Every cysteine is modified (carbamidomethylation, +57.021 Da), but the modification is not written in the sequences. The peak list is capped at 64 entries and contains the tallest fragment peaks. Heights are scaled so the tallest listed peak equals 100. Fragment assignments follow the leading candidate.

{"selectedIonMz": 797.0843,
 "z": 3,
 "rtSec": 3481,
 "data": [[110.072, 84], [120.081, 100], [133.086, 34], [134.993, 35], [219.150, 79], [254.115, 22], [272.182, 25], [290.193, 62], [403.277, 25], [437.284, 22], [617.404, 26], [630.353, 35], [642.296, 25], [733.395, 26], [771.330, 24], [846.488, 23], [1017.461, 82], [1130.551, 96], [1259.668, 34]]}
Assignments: y2 +HK[+6.0201] = 290.193 | y3 +L = 403.277 | y5 +TI = 617.404 | y11²⁺ = 630.353 | b8 = 1017.461 | b9 +L = 1130.551 | y2-H2O = 272.182 | a2 = 219.150 | H immonium = 110.072 | F immonium = 120.081
Top hit: FVELHFDELPSSELETILHK[+6.0201] - 90%
Modified residues: a heavy SILAC label on K20 | Molecular formula: C104[13C]6H167N25O34 | Bonds covered: 5 of 19 | From protein: Midasin (Mdn1, A2ANY6) | Location: 1211-1230 | Organism: Mus musculus | Neutral mass: 2388.231 Da | Order taken from the database: F1-E8, P10-E15, T16-I17, H19-K20

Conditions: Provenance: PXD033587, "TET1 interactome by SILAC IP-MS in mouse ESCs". The sample analysed here came from Mus musculus. Enzyme: trypsin. Which instrument and fragmentation? LTQ Orbitrap Velos and HCD.